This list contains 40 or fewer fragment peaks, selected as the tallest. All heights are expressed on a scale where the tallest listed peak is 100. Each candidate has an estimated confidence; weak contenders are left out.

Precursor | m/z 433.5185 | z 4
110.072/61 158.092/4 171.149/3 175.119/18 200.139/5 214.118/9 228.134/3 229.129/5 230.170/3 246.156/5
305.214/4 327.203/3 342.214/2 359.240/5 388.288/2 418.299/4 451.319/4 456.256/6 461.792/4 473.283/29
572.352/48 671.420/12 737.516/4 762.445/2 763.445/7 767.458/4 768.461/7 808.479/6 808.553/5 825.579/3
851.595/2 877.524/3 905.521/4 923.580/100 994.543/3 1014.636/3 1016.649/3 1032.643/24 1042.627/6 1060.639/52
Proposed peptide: [TMTpro]-K[TMTpro]ADHVVNIAR
Confidence: 99%
Mods: a TMTpro tag on the N-terminus and a TMTpro tag on K1
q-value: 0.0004
Protein match: Nuclear pore complex protein Nup205 (NUP205, A0A9F2R7A7)
Location: 598-607
Precursor neutral mass: 1730.045 Da
Order not shown by the fragments: none
Peak identities:
110.072/61 [Imm-H] 158.092/4 [y1-NH3] 171.149/3 [unassigned] 175.119/18 [y1] 200.139/5 [int. NI-CO] 214.118/9 [int. VN] 228.134/3 [int. NI] 229.129/5 [y2-NH3] 230.170/3 [unassigned] 246.156/5 [y2]
305.214/4 [tag ion] 327.203/3 [int. VNI] 342.214/2 [y3-NH3] 359.240/5 [y3] 388.288/2 [unassigned] 418.299/4 [unassigned] 451.319/4 [unassigned] 456.256/6 [y4-NH3] 461.792/4 [unassigned] 473.283/29 [y4]
572.352/48 [y5] 671.420/12 [y6] 737.516/4 [b1] 762.445/2 [unassigned] 763.445/7 [unassigned] 767.458/4 [unassigned] 768.461/7 [unassigned] 808.479/6 [y7] 808.553/5 [b2] 825.579/3 [unassigned]
851.595/2 [unassigned] 877.524/3 [unassigned] 905.521/4 [unassigned] 923.580/100 [b3] 994.543/3 [y9] 1014.636/3 [unassigned] 1016.649/3 [unassigned] 1032.643/24 [a4] 1042.627/6 [b4-H2O] 1060.639/52 [b4]

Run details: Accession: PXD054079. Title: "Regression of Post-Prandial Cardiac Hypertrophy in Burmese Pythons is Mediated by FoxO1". The sample is from Python bivittatus. Sample details: material: heart ventricle tissue; mixed: pooled feeding timepoints (TMT multiplex). Protease: trypsin. The data come from Q Exactive HF-X. Processing: isotope clusters collapsed and converted to charge 1; other peaks left as measured.